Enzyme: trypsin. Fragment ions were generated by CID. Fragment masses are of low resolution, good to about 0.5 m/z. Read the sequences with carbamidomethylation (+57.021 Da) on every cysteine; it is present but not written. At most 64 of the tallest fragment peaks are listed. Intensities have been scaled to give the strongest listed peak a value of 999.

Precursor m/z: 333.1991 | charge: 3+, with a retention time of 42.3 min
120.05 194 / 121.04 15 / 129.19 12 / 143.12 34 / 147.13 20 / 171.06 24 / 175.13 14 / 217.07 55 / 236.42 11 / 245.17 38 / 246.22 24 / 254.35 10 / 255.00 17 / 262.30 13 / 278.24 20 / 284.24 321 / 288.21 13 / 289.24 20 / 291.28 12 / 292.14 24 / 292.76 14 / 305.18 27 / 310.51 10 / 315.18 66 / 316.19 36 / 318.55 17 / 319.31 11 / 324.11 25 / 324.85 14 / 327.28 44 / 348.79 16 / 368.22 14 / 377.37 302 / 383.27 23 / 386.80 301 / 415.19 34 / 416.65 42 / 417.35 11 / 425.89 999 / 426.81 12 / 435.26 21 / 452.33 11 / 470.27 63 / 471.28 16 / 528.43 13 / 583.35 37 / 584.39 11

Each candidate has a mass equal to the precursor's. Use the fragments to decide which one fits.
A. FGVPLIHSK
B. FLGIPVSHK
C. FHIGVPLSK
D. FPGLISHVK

D, sequence FPGLISHVK. How many b and y ions match? 2 for A, 6 for B, 3 for C and 12 for D.

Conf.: 0.99
Ion assignments:
- y8(2+), 425.89
- y8(3+) or b3-18, 284.24
- y7(2+), 377.37
- Imm-F, 120.05
- y4, 470.27
- a2, 217.07
- b2, 245.17
- y5, 583.35
- b4, 415.19
- y5(2+), 292.14
- y3, 383.27
- y4 M+1, 471.28
- y5 M+1, 584.39